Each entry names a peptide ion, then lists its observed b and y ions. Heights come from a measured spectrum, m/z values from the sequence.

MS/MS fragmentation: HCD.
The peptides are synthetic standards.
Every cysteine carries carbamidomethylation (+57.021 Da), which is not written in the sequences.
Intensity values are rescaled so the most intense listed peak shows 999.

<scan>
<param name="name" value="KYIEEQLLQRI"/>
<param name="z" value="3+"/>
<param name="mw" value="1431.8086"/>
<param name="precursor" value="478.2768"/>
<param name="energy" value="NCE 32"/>
<peak_mz>132.1019 208.6344 265.1765 267.6497 288.2030 292.1656 321.7185 332.1711 405.2496 416.2616 529.3456 534.2922 642.4297 663.3348 770.4883 791.3934 904.4775 1028.5735</peak_mz>
<I>93 5 56 5 71 33 7 15 145 834 999 123 356 167 40 165 50 9</I>
<ion>"y1" "y3²⁺" "y4²⁺" "b4²⁺" "y2" "b2" "y5²⁺" "b5²⁺" "b3" "y3" "y4" "b4" "y5" "b5" "y6" "b6" "b7" "y8"</ion>
</scan>

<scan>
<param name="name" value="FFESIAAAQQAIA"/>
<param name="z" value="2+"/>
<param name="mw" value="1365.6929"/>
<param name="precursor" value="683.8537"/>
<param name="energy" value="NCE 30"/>
<peak_mz>203.1390 295.1441 402.2347 424.1867 511.2187 624.3028 695.3399 766.3770 837.4141 965.4727 1093.5312 1164.5684</peak_mz>
<I>857 999 172 514 307 320 391 494 343 327 172 356</I>
<ion>"y2" "b2" "y4" "b3" "b4" "b5" "b6" "b7" "b8" "b9" "b10" "b11"</ion>
</scan>

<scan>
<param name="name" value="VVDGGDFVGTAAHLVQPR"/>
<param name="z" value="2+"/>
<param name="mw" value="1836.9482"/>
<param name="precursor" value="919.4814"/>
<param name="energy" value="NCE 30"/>
<peak_mz>175.1190 199.1441 272.1717 314.1711 371.1925 400.2303 428.2140 496.7854 499.2987 525.2961 543.2409 574.8304 612.3828 648.3646 690.3093 705.8781 734.3888 749.4417 762.8995 789.3777 820.4130 846.3992 869.9472 891.5159 947.4469 992.5636 1049.5851 1089.5211 1148.6534 1226.5801 1295.7219 1339.6641 1410.7488 1438.7325 1467.7703 1524.7917 1566.7911 1639.8187</peak_mz>
<I>47 84 293 47 13 306 16 6 160 60 126 60 202 181 230 34 43 273 279 81 334 14 91 244 22 151 999 20 303 78 119 63 40 76 43 38 49 92</I>
<ion>"y1" "b2" "y2" "b3" "b4" "y3" "b5" "y9²⁺" "y4" "y10²⁺" "b6" "y11²⁺" "y5" "y12²⁺" "b7" "y13²⁺" "y14²⁺" "y6" "y15²⁺" "b8" "y16²⁺" "b9" "y17²⁺" "y8" "b10" "y9" "y10" "b12" "y11" "b13" "y12" "b14" "y13" "b15" "y14" "y15" "b16" "y16"</ion>
</scan>

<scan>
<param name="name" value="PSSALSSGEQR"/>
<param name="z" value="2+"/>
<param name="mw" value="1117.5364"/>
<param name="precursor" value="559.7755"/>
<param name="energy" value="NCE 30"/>
<peak_mz>175.1190 185.0921 272.1241 303.1775 343.1612 489.2416 576.2736 630.3093 663.3057 776.3897 816.3734 847.4268 934.4589 1021.4909</peak_mz>
<I>193 388 124 170 240 152 285 73 999 586 90 323 714 519</I>
<ion>"y1" "b2" "b3" "y2" "b4" "y4" "y5" "b7" "y6" "y7" "b9" "y8" "y9" "y10"</ion>
</scan>